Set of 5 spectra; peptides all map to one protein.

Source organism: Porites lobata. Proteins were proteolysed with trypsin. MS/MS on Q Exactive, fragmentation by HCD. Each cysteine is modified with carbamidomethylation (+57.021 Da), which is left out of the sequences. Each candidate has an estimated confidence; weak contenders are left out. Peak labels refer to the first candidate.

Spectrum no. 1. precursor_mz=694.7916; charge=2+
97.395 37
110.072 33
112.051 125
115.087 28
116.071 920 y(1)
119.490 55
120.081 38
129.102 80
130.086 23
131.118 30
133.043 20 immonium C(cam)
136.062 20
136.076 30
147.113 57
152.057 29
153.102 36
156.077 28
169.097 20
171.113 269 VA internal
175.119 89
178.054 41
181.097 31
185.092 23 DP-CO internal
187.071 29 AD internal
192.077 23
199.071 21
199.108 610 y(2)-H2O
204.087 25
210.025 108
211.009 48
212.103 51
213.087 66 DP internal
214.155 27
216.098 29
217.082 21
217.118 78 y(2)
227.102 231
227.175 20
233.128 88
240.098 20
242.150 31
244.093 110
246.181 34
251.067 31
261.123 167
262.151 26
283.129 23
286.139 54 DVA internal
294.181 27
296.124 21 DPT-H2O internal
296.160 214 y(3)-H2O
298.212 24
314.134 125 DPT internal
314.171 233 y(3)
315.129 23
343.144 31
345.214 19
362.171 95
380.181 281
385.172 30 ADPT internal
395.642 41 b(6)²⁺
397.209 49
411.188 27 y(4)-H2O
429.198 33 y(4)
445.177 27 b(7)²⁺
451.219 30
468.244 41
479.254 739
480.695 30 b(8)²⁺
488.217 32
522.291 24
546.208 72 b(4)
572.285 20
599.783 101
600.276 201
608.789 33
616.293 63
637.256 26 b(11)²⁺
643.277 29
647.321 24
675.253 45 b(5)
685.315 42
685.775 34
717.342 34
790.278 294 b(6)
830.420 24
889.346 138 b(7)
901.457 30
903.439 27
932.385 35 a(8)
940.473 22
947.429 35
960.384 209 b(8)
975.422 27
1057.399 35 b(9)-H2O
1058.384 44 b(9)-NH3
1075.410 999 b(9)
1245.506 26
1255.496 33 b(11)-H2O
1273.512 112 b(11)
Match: RCNDEDVADPTP
Confidence in the match: confident, 99%
Not ruled out: none close

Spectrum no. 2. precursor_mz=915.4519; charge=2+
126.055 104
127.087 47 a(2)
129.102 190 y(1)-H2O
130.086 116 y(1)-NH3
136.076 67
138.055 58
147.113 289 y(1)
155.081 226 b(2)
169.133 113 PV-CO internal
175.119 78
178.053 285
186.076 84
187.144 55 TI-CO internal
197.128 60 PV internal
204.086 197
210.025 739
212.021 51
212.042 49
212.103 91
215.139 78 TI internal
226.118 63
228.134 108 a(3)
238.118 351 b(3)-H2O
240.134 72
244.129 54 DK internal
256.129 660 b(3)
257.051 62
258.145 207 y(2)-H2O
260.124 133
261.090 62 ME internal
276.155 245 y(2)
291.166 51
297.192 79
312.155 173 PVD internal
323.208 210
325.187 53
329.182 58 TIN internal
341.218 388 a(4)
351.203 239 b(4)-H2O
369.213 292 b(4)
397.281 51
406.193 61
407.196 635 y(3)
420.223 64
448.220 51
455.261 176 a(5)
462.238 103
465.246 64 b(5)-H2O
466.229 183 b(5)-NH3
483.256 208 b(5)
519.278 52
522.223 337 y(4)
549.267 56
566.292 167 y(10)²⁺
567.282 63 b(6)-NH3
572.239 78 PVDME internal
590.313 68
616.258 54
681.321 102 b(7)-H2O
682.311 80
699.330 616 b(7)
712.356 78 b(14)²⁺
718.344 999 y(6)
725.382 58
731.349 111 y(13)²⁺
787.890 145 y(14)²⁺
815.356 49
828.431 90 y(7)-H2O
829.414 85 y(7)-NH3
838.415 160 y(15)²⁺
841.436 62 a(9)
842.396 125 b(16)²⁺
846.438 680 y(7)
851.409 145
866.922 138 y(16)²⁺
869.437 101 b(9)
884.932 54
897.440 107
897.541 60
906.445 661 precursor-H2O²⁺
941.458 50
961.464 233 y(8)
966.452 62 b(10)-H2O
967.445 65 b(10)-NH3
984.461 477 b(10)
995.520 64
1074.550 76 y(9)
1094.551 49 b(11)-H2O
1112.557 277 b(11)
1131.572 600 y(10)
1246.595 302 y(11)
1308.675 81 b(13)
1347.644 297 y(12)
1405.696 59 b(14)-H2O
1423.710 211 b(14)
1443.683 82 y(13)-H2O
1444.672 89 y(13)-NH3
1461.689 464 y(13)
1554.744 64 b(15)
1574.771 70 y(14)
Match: PGTINTDGLDKPVDMEK
Confidence in the match: confident, 99%
Not ruled out: none close

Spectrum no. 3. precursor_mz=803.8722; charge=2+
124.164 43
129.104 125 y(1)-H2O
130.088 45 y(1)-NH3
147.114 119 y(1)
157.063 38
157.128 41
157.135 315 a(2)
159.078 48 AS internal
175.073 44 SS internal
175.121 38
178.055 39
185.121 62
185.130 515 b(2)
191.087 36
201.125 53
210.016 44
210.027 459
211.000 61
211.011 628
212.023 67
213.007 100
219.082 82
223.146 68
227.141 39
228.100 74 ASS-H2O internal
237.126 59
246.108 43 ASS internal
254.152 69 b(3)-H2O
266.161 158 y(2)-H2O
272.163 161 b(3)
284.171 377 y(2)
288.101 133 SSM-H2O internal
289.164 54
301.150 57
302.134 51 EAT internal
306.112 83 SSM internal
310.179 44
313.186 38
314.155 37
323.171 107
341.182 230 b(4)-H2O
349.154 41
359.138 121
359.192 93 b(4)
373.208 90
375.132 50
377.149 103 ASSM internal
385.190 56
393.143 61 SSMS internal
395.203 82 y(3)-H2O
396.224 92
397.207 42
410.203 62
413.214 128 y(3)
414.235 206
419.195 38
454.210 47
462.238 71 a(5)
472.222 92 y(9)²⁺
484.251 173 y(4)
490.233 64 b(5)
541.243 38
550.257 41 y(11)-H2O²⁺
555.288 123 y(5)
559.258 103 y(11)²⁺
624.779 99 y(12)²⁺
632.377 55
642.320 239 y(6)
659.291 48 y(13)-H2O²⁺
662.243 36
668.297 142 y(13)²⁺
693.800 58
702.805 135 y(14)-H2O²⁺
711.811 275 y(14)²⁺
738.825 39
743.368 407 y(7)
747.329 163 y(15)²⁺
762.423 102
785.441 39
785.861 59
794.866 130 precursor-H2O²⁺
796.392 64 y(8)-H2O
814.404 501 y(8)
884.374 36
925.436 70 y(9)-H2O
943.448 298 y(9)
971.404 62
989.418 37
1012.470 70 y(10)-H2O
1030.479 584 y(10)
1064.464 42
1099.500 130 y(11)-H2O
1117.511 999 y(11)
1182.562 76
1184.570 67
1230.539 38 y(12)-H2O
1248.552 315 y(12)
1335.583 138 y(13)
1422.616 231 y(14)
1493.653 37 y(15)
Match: IASSMSSEATSAAEHK
Confidence in the match: confident, 99%
Not ruled out: none close

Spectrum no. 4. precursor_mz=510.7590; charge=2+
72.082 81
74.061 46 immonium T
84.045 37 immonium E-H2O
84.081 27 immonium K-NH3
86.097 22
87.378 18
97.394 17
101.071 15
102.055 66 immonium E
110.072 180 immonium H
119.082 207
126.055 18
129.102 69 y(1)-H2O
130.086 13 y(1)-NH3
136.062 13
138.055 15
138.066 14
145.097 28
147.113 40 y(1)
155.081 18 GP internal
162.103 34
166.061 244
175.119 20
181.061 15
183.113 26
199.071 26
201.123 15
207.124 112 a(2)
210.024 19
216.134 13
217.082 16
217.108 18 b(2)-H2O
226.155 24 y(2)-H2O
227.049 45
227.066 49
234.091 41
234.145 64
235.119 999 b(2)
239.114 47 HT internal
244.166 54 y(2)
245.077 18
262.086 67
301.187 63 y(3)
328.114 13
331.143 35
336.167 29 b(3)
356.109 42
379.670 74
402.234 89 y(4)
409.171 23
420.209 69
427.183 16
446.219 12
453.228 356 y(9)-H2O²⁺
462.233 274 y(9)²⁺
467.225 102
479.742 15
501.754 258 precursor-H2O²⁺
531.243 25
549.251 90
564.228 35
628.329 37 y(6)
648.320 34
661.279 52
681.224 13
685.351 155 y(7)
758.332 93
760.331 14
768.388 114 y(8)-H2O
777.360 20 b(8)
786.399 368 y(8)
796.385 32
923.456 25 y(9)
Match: PHTGPETGPK
Confidence in the match: confident, 99%
Not ruled out: none close

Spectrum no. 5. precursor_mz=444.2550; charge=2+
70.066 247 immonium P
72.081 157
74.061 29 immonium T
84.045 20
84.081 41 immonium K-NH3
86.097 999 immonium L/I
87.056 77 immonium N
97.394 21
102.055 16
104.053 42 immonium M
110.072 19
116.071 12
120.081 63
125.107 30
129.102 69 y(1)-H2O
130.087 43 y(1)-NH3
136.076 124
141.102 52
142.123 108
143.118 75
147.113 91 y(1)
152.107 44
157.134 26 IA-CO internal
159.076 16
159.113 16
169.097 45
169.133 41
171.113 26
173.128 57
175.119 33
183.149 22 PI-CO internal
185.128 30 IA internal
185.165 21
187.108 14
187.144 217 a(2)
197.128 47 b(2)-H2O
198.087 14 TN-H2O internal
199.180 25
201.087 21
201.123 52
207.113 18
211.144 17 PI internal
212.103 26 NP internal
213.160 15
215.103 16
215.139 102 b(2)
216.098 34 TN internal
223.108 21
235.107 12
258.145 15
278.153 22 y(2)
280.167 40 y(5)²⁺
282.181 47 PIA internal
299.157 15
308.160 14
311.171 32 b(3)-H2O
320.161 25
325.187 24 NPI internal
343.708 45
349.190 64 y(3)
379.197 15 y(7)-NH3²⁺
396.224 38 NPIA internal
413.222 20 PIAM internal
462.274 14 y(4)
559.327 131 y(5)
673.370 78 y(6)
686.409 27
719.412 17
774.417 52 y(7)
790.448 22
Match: LTNPIAMK
Confidence in the match: confident, 99%
Not ruled out: none close

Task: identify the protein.
phosphoenolpyruvate carboxykinase (GTP) (PLOB_00004381, A0ABN8QBF0).

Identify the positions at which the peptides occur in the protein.
LTNPIAMK (338-345), PHTGPETGPK (391-400), IASSMSSEATSAAEHK (460-475), RCNDEDVADPTP (546-557), PGTINTDGLDKPVDMEK (564-580).

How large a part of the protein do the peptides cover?
A total of 63 of 626 residues (10%).